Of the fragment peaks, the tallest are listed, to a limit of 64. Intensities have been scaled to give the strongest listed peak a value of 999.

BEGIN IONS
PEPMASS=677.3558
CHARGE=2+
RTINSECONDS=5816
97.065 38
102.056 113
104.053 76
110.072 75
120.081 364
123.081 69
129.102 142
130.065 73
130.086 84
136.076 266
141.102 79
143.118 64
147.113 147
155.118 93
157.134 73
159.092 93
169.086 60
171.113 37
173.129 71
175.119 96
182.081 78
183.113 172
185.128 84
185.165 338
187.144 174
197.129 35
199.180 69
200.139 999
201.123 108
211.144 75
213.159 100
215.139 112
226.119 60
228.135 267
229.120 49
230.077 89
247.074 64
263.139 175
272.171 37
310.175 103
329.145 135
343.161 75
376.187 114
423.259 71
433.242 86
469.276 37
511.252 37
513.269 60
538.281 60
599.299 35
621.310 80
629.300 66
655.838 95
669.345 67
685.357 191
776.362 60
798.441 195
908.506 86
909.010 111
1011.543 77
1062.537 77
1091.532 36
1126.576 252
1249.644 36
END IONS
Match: NIDNVIFDLYK (99%)
Chemical formula: C63H96N14O19
Calculated monoisotopic mass: 1352.6976 Da
Error: -0.4 ppm
Bonds covered: 8 of 10
From protein: cAMP-dependent protein kinase regulatory chain (GL50803_009117, E2RU80)
Precursor neutral mass: 1352.697 Da
Stretches of unproven order: N1-I2, N4-V5
Ion assignments:
120.081 → imm. F
129.102 → y(1)-H2O
130.086 → y(1)-NH3
136.076 → imm. Y
147.113 → y(1)
185.165 → internal VI-CO
200.139 → a(2)
201.123 → internal ID-CO
213.159 → internal VI
228.135 → b(2)
229.120 → internal ID
230.077 → internal DN
310.175 → y(2)
329.145 → internal DNV
343.161 → b(3)
376.187 → internal IFD
423.259 → y(3)
538.281 → y(4)
669.345 → b(6)
685.357 → y(5)
798.441 → y(6)
1011.543 → y(8)
1126.576 → y(9)

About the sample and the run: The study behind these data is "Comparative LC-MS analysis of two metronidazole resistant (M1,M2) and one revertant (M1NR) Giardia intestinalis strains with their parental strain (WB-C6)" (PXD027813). Source organism: Giardia lamblia ATCC 50803. Experimental condition: material: trophozoite cells; medium: TYI-S-33; strain: WB-C6; genotype: parental, metronidazole sensitive. Digestion of the proteins employed trypsin. Instrument used: Q Exactive Plus. Fragmentation used: HCD.